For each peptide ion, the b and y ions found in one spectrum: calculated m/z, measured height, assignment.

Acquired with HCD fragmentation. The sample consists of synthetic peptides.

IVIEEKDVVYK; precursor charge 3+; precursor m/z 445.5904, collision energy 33
147.11: 100.0 "y1"
213.16: 41.7 "b2"
310.18: 46.6 "y2"
409.24: 18.5 "y3"
505.26: 11.1 "y8++"
508.31: 17.0 "y4"
561.81: 23.4 "y9++"
611.34: 6.3 "y10++"
623.34: 19.5 "y5"
751.43: 20.4 "y6"
880.48: 33.0 "y7"
1009.52: 49.8 "y8"

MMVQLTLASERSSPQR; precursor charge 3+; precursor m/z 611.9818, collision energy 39
175.12: 100.0 "y1"
263.09: 34.8 "b2"
365.70: 5.8 "y6++"
400.23: 8.1 "y3"
509.26: 10.2 "y9++"
565.80: 8.8 "y10++"
574.29: 11.9 "y5"
616.32: 34.8 "y11++"
672.87: 43.0 "y12++"
674.34: 5.0 "b12++"
730.40: 4.9 "y6"
736.89: 55.5 "y13++"
786.43: 58.6 "y14++"
851.95: 12.8 "y15++"
1017.51: 5.1 "y9"

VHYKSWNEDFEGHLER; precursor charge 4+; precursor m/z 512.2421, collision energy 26
175.12: 7.1 "y1"
237.13: 51.0 "b2"
277.66: 13.9 "y4++"
304.16: 9.1 "y2"
306.17: 34.9 "y5++"
370.69: 2.9 "y6++"
400.20: 5.9 "b3"
401.21: 5.4 "b6++"
417.25: 28.2 "y3"
444.22: 20.1 "y7++"
501.74: 20.6 "y8++"
522.75: 1.0 "b8++"
543.91: 7.6 "b13+++"
549.59: 12.8 "y13+++"
554.30: 7.1 "y4"
566.26: 18.5 "y9++"
580.26: 10.7 "b9++"
603.94: 100.0 "y14+++"
611.33: 19.4 "y5"
623.28: 12.3 "y10++"
649.63: 32.7 "y15+++"
653.80: 4.4 "b10++"
716.32: 5.8 "y11++"
718.32: 6.5 "b11++"
740.37: 8.1 "y6"
746.83: 4.9 "b12++"
759.83: 33.6 "y12++"
823.88: 2.9 "y13++"
887.44: 4.7 "y7"
1002.46: 3.1 "y8"
1245.55: 1.3 "y10"

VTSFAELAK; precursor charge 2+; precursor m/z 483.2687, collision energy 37
147.11: 57.4 "y1"
201.12: 79.2 "b2"
218.15: 89.7 "y2"
331.23: 100.0 "y3"
339.69: 3.4 "y6++"
460.28: 45.6 "y4"
531.31: 76.3 "y5"
678.38: 37.8 "y6"
765.41: 74.7 "y7"
866.46: 35.3 "y8"

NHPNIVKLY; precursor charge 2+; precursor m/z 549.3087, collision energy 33
182.08: 12.3 "y1"
252.11: 100.0 "b2"
288.65: 0.2 "b5++"
295.17: 19.6 "y2"
338.18: 0.5 "b6++"
349.16: 2.1 "b3"
423.26: 16.7 "y3"
423.76: 3.9 "y7++"
458.77: 10.9 "b8++"
463.20: 6.3 "b4"
492.29: 3.2 "y8++"
522.33: 4.4 "y4"
576.29: 23.3 "b5"
635.41: 1.1 "y5"
675.36: 36.3 "b6"
749.46: 1.4 "y6"
803.45: 9.6 "b7"
846.51: 18.1 "y7"
916.54: 0.5 "b8"

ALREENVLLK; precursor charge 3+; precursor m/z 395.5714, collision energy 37
147.11: 100.0 "y1"
171.12: 1.8 "b3++"
185.13: 9.2 "b2"
187.14: 0.8 "y3++"
235.64: 0.6 "b4++"
236.68: 0.5 "y4++"
260.20: 67.1 "y2"
300.16: 0.9 "b5++"
341.23: 18.9 "b3"
373.28: 29.6 "y3"
406.72: 0.2 "b7++"
470.27: 11.2 "b4"
472.35: 6.6 "y4"
500.79: 1.7 "y8++"
557.33: 1.3 "y9++"
586.39: 1.4 "y5"
599.31: 32.0 "b5"
713.36: 48.7 "b6"
812.43: 2.2 "b7"
844.48: 0.2 "y7"
925.51: 0.3 "b8"

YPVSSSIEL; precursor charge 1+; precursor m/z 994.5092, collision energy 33
261.12: 100.0 "b2"
360.19: 47.1 "b3"
447.22: 51.4 "b4"
534.26: 15.4 "b5"
621.29: 23.1 "b6"
635.32: 5.3 "y6"
734.37: 9.4 "b7"
831.45: 12.4 "y8"
863.41: 12.8 "b8"